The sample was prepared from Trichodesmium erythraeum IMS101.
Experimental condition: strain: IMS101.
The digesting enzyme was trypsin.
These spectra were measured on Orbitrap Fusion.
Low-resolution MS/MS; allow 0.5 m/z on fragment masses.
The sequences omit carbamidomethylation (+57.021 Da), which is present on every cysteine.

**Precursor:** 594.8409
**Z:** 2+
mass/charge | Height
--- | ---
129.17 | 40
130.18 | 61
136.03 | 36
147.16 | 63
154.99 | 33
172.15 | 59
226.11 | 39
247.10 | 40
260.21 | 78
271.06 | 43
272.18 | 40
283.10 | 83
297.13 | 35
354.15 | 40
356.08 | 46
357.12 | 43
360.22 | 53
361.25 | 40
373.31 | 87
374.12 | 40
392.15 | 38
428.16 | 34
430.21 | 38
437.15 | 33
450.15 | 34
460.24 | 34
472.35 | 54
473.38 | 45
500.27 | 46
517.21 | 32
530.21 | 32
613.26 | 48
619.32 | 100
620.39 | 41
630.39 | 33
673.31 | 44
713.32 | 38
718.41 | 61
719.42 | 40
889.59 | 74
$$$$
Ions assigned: 147.16 y1 | 260.21 y2 | 373.31 y3 | 472.35 y4 | 619.32 y5 | 718.41 y6 | 889.59 y8 | 172.15 b2 | 283.10 b3-NH3 | 620.39 y5 13C
Proposed peptides: {"GNQGNVFVLIK": "99%"}
Mods: none
Calculated mass: 1187.6663 Da
Matched intensity: 37%
Cleavages seen: 8 of 10
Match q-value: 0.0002
Protein: PAP fibrillin (Tery_4591, Q10W07)
Residues: 183-193
Organism: Trichodesmium erythraeum
Observed mass: 1187.667 Da